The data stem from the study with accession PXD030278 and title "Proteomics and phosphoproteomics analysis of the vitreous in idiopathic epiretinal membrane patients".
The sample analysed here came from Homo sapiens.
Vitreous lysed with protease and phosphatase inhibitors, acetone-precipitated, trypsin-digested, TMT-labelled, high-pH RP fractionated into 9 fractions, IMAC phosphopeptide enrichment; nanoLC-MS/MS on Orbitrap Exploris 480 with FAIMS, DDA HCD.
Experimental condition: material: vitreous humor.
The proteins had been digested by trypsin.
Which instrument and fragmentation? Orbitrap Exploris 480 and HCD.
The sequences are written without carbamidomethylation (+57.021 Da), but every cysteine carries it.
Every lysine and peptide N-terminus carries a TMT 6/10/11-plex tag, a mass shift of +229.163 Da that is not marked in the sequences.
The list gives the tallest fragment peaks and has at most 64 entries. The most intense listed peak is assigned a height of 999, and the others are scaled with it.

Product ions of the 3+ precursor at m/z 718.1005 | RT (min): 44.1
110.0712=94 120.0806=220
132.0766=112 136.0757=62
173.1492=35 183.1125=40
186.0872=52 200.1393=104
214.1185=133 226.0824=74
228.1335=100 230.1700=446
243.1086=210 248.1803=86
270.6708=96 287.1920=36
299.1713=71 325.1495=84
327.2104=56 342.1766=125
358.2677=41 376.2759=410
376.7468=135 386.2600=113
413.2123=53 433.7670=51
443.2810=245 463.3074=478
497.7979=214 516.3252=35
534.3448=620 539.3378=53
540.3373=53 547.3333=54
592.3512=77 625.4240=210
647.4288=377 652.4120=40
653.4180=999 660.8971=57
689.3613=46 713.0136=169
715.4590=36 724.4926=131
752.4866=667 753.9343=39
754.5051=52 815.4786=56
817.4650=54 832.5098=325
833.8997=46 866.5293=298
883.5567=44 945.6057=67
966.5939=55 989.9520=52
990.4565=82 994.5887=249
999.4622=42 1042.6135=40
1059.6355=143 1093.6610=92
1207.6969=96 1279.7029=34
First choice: GVGPLVNQVNINALASK, 99%
Precursor mass error: +0.7 ppm
Bonds covered: 15 of 16
Species: Homo sapiens
What each peak is: 186.0872: int(NA), 200.1393: int(QV-CO), 214.1185: int(VN), 228.1335: int(QV), 230.1700: intact tag, 243.1086: int(NQ), 287.1920: b1, 299.1713: int(INA), 342.1766: int(VNQ), 358.2677: a2, 376.2759: y1, 386.2600: b2, 413.2123: int(NINA), 443.2810: b3, 463.3074: y2, 534.3448: y3, 540.3373: b4, 625.4240: a5, 647.4288: y4, 653.4180: b5, 724.4926: a6, 752.4866: b6, 815.4786: y6-NH3, 832.5098: y6, 866.5293: b7, 966.5939: a8, 994.5887: b8, 1042.6135: y8-NH3, 1059.6355: y8, 1093.6610: b9, 1207.6969: b10